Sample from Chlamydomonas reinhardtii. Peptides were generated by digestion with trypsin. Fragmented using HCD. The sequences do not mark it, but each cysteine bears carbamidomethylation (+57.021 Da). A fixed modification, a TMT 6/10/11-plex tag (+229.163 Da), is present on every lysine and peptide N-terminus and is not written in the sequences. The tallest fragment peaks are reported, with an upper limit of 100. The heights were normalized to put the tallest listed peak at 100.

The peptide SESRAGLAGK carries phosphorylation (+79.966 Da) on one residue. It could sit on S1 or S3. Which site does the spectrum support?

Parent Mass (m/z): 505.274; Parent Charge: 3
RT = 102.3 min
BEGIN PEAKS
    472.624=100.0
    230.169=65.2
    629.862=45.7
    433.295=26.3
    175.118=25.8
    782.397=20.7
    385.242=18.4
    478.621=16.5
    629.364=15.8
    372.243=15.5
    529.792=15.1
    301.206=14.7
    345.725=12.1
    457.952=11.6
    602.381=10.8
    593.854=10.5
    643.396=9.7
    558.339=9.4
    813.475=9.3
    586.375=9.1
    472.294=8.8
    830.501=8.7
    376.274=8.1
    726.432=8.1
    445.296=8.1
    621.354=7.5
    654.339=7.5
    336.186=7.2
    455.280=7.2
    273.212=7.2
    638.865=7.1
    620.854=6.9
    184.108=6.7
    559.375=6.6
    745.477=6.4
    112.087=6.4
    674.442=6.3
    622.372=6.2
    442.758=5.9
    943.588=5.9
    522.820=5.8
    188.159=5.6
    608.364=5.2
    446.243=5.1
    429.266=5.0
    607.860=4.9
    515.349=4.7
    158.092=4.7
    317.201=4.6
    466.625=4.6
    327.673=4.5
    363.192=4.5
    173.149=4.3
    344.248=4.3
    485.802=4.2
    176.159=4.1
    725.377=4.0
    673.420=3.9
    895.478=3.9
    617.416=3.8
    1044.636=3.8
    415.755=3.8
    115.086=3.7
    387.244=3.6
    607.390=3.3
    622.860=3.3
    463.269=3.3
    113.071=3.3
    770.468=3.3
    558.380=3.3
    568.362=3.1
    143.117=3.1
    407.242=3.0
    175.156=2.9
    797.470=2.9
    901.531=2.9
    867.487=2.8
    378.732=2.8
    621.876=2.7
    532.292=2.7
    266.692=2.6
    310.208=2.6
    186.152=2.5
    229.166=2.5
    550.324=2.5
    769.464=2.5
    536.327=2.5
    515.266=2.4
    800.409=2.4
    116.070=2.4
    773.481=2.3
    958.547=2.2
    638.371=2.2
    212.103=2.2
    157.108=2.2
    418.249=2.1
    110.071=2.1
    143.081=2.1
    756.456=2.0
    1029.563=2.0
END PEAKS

The modified residue is S3: SES(+79.97)RAGLAGK. b(1)+ at 317.201 and b(2)+ at 446.243 can be matched with the modification on S3, but not with it on S1.

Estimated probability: 0.99
Assignments:
tag ion 230.169
y(2)+ 433.295
y(1)+ 376.274
b(4)-H3PO4++ 336.186
y(6)+ 745.477
Imm-R-NH3 112.087
y(5)+ 674.442
b(2)+ 446.243
b(1)+ 317.201
y(8)-H3PO4++ 485.802
y(4)+ 617.416
y(9)-H3PO4++ 550.324
b(3)-H3PO4+ 515.266
a(2)+ 418.249